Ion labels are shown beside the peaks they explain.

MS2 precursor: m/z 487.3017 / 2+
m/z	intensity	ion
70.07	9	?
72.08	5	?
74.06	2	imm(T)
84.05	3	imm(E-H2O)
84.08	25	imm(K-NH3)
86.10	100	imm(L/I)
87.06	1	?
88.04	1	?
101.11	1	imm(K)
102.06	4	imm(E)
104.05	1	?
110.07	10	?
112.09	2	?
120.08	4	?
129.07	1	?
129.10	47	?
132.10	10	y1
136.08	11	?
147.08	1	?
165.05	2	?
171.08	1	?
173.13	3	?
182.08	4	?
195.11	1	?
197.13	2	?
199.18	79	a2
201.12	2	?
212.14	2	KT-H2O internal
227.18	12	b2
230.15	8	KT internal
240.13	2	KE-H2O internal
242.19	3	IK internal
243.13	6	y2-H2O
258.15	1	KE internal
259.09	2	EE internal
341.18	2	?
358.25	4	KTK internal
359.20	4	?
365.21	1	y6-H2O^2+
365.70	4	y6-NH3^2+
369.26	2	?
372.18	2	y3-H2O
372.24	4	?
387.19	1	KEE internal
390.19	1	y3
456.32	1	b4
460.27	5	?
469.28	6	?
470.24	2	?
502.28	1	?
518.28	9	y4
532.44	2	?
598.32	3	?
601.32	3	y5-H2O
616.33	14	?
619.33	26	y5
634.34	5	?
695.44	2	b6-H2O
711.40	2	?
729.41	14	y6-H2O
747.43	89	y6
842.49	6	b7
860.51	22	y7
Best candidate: LIKTKEEL
Conf.: 99%
Modifications: none | Precursor error: +3.4 ppm | Explained intensity: 73% | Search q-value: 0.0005 | Protein: Kinesin-like protein KIF20B (KIF20B, Q96Q89) | Position in protein: 731-738 | Measured neutral mass: 972.589 Da | Order not shown by the fragments: none

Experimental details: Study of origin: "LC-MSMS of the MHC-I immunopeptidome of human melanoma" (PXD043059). The sample derives from Homo sapiens. Digestion protocol: none (no protease). Instrument = orbitrap.